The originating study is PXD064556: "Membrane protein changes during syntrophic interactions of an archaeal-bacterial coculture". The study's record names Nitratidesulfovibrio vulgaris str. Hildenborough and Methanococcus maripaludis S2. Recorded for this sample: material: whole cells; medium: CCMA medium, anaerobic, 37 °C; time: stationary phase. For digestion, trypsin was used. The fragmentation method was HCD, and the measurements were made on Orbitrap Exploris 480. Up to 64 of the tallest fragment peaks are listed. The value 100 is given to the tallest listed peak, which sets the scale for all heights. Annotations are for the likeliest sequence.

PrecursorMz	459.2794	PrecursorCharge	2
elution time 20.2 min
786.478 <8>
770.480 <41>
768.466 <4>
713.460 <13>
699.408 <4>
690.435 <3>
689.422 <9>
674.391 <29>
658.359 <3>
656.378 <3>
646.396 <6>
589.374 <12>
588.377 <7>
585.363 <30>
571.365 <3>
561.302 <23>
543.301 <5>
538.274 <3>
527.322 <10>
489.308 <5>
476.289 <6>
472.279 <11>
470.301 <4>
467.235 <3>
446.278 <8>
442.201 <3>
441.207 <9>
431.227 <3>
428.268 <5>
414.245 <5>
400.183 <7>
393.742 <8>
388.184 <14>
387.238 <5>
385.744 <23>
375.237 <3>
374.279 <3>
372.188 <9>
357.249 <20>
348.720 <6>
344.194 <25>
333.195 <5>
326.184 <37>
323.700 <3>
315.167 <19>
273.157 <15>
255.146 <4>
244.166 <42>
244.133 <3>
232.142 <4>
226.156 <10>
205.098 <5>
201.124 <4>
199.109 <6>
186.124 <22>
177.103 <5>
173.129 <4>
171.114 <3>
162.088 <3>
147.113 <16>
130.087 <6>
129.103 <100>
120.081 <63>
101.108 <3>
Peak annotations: y1 = 147.113, y2 = 244.166, y3 = 357.249, y4 = 472.279, y5 = 585.363, y6 = 713.460, y7 = 770.480, y7++ = 385.744, b2 = 205.098, b3 = 333.195, b4 = 446.278, b5 = 561.302, b6 = 674.391, y1-H2O = 129.103, y1-NH3 = 130.087, y2-H2O = 226.156, y6-NH3++ = 348.720, b4-H2O = 428.268, b5-H2O = 543.301, b6-H2O = 656.378, a2 = 177.103, a6 = 646.396, internal-GK = 186.124, internal-KLDL = 470.301, imm(K) = 101.108, imm(F) = 120.081
Sequence: FGKLDLPK
Estimated probability: 0.99
Formula: C44H72N10O11 | Mass error: +6.6 ppm | Cleavages seen: 7 of 7 | Measured neutral mass: 916.544 Da | Stretches of unproven order: none
Likely interfering peptide: KFVTLPTVDKVK [z=3] - y3 = 374.279, b4 = 476.289, y4 = 489.308, y5 = 588.377, b5 = 589.374, y6 = 689.422, y7 = 786.478